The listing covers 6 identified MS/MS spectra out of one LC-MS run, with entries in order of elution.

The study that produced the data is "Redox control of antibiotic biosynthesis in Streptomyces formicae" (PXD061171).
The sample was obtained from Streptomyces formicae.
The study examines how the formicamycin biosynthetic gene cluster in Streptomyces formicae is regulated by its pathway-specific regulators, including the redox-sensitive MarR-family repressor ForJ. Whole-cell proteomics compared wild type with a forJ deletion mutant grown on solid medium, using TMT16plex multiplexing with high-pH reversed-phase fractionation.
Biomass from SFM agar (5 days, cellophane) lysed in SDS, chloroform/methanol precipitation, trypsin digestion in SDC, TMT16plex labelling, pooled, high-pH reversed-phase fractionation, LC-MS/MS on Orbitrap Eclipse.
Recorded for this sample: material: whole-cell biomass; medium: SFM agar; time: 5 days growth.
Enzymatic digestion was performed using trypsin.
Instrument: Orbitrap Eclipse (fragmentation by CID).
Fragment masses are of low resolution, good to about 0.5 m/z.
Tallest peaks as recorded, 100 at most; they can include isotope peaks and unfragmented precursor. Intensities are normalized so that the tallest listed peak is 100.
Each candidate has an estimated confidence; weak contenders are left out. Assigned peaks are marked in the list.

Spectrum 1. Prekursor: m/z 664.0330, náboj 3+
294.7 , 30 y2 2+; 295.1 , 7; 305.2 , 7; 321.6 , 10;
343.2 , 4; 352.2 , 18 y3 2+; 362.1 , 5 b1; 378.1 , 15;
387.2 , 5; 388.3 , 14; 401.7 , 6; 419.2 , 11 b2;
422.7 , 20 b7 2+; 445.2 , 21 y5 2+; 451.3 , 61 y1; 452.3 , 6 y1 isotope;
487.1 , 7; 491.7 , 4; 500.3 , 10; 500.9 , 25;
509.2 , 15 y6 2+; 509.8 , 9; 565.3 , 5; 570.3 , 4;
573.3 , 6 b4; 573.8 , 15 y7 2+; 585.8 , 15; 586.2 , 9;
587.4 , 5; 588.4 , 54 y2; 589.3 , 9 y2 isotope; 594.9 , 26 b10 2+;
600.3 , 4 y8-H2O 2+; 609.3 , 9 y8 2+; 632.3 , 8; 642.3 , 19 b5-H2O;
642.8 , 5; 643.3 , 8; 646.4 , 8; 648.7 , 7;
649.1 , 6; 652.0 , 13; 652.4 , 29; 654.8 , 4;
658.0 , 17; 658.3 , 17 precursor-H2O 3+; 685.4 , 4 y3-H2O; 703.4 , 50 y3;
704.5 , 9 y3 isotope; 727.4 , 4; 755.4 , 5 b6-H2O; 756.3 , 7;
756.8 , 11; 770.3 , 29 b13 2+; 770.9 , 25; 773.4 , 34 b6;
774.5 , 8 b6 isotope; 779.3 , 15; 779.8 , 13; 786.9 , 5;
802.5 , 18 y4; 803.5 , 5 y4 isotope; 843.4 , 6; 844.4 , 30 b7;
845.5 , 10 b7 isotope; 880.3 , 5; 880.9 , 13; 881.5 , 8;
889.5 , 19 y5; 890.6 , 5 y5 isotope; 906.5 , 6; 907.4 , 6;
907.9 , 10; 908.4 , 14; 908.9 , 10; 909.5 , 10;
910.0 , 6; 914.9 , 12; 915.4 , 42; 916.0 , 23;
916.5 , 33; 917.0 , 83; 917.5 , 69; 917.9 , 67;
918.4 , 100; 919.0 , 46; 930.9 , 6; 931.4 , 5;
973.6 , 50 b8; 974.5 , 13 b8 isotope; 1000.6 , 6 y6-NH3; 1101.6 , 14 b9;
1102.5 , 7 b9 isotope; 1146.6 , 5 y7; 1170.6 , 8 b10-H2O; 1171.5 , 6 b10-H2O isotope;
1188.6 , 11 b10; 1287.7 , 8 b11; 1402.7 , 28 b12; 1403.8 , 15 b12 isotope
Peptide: [+304.2071]-GGPGSIAEQSVN[+0.9840]HK[+304.2071] (99%)
Source protein: Alkaline phosphatase (KY5_4199c, A0A291QCJ4)
Order not shown by the fragments: P3-G4, S5-I6

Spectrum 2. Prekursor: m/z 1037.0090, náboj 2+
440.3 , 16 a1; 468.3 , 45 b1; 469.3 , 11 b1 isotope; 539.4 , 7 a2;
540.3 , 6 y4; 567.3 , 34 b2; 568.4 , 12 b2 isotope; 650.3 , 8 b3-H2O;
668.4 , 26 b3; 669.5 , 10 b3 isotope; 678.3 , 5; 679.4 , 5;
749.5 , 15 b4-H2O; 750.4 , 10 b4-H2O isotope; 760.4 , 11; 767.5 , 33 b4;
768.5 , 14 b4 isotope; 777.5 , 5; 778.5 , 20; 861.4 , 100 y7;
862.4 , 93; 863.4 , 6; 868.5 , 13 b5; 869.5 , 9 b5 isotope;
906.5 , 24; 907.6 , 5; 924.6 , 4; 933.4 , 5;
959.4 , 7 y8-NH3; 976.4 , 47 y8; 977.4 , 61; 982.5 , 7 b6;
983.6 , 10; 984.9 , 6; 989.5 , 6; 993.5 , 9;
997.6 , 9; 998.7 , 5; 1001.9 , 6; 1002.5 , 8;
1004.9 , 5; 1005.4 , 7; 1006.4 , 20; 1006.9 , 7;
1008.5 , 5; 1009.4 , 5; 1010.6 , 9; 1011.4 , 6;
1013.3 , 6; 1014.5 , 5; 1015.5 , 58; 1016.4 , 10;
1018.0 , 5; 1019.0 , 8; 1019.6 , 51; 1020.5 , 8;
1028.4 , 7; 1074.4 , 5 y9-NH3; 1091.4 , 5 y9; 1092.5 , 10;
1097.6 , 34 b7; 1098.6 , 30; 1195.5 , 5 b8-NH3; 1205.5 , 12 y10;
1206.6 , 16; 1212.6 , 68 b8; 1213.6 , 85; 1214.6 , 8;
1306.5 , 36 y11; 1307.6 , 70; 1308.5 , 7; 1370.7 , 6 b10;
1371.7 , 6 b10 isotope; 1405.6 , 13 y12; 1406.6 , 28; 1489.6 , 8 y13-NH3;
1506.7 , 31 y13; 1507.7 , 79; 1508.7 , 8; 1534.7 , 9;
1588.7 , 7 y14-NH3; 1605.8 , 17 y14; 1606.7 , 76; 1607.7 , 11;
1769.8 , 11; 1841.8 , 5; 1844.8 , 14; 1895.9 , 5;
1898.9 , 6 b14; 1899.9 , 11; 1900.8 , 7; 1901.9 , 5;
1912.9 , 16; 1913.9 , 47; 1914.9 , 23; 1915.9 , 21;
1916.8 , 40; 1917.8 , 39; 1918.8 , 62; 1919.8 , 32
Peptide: [+304.2071]-YVTVTNDDGTYTTYR (99%)
Source protein: DNA-directed RNA polymerase subunit beta (rpoB, A0A291QE99)
Order not shown by the fragments: G9-T10, T12-Y14

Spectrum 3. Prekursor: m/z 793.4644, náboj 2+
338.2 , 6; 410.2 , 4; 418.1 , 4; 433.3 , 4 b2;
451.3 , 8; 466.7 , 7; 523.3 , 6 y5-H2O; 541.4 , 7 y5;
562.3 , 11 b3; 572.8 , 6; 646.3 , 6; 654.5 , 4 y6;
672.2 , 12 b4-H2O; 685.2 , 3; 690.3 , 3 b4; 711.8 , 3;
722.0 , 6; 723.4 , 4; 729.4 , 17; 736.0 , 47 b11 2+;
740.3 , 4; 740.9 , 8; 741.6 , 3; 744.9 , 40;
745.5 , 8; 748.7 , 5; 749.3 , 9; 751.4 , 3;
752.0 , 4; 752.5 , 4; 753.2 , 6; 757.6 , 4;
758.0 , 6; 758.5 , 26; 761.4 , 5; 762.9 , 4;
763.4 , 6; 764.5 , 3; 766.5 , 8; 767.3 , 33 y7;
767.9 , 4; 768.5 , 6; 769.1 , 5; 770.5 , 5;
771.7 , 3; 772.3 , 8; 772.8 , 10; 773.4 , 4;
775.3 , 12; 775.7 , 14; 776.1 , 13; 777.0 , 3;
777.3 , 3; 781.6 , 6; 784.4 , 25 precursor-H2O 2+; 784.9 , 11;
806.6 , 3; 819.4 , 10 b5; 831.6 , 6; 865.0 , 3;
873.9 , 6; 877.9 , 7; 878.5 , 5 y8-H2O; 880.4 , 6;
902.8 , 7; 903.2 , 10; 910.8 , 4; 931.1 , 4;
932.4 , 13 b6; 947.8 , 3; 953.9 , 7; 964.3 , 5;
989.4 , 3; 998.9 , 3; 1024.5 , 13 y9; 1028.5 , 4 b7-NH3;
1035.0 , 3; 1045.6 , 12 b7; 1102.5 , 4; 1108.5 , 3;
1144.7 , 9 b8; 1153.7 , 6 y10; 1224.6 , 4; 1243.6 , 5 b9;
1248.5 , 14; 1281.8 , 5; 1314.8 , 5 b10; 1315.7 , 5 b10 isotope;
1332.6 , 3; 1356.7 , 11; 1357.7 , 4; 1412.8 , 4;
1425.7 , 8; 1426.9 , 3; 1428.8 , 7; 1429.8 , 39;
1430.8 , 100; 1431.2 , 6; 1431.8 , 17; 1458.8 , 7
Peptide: [+304.2071]-GAEQELIVVARP (99%)
Source protein: Putative serine protease (KY5_1493, A0A291Q463)
Order not shown by the fragments: G1-A2

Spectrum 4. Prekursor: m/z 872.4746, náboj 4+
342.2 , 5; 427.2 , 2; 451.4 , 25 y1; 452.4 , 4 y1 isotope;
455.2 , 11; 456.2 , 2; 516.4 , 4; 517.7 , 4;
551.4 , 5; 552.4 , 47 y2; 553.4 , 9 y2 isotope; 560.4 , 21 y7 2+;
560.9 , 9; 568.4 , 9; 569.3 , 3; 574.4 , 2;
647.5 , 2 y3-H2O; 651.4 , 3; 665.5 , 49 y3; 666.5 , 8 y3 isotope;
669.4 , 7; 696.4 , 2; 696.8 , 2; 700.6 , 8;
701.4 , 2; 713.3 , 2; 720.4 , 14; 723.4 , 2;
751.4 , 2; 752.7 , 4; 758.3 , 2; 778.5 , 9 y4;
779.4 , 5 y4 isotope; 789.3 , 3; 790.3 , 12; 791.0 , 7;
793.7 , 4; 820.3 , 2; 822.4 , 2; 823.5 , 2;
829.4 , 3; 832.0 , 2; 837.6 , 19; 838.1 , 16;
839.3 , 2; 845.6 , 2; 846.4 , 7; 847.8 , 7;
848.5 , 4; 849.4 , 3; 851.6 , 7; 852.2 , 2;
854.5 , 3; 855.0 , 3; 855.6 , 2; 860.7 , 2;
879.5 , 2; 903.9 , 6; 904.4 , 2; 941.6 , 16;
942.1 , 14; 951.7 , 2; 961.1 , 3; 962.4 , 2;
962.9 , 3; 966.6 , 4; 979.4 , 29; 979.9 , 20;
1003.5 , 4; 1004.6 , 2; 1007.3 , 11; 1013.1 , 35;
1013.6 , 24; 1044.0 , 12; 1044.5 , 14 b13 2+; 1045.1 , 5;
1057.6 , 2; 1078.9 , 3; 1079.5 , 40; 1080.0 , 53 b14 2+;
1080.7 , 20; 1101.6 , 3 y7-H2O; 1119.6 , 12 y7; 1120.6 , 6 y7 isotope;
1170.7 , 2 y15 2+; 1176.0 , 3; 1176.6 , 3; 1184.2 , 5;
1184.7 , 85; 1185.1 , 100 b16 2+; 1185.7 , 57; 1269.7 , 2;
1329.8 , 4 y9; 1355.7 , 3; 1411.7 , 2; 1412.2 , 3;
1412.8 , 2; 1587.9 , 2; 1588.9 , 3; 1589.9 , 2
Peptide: [+304.2071]-SEDGQNVLK[+304.2071]DNDYAPIPDEIITK[+304.2071] (99%)
Source protein: Phosphate-binding protein (KY5_3809, A0A291QBG6)
Order not shown by the fragments: S1-L8, K9-Y13, P15-I16, P17-E19

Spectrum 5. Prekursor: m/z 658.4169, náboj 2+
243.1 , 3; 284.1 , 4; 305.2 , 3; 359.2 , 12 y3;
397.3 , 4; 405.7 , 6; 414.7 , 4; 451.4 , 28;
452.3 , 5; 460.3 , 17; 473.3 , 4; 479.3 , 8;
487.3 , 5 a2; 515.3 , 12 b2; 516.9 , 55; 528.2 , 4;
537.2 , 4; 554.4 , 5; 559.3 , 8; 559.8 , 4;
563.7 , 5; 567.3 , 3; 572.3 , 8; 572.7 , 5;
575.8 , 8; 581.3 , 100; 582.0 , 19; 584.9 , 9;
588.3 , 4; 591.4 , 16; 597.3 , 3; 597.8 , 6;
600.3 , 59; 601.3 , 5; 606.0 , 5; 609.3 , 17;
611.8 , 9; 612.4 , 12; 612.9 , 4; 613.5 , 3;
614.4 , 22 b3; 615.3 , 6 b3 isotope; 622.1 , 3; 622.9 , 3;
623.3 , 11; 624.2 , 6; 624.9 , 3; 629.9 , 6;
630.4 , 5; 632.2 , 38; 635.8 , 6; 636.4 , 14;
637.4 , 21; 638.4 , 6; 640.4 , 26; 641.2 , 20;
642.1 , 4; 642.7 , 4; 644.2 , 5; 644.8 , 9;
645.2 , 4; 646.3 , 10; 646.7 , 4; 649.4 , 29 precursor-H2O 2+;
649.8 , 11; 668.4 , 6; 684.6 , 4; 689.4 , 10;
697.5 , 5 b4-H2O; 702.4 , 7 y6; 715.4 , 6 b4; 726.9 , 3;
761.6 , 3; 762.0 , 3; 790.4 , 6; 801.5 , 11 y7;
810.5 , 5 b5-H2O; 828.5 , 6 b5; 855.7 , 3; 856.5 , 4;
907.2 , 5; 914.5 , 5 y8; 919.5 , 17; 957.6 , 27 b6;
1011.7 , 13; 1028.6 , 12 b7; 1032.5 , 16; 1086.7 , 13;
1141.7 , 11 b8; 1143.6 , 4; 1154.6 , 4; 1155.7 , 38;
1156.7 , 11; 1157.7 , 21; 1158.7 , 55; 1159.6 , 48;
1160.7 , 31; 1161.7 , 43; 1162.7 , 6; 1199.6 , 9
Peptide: [+304.2071]-PIVTIEALR (90%)
Order not shown by the fragments: none

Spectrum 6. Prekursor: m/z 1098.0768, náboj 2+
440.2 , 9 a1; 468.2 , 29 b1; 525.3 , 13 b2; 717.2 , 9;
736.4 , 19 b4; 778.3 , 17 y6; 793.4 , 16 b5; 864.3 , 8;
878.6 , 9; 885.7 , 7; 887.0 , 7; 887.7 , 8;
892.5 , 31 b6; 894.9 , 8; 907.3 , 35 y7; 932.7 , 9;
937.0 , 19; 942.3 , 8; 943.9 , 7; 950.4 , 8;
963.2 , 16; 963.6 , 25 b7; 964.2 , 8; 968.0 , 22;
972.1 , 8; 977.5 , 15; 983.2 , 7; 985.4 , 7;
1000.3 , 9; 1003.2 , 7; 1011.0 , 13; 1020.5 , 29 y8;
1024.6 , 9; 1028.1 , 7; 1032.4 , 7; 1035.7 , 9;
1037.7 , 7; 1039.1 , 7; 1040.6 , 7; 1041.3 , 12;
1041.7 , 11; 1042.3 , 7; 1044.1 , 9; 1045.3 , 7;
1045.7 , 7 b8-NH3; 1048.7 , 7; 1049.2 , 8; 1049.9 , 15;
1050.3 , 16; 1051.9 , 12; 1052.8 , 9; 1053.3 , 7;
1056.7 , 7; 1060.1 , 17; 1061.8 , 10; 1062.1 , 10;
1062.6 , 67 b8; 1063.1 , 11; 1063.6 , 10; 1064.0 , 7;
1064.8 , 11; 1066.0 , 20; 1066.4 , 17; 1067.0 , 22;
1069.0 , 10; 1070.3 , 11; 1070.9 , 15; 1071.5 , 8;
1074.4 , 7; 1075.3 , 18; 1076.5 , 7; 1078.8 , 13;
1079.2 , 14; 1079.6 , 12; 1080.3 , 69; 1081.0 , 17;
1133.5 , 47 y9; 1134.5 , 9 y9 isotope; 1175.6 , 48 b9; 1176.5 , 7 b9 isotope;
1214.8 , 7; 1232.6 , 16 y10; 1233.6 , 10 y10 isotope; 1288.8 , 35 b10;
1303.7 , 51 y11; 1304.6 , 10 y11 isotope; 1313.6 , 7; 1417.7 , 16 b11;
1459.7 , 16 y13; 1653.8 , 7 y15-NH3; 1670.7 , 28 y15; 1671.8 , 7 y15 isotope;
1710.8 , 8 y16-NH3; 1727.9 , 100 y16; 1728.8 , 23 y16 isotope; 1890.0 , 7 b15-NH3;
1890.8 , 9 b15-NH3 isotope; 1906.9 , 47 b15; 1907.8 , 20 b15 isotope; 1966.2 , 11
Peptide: [+304.2071]-YGPNGVAVLIEC[+57.0215]LTDNR (99%)
Order not shown by the fragments: P3-N4, C12-D15, N16-R17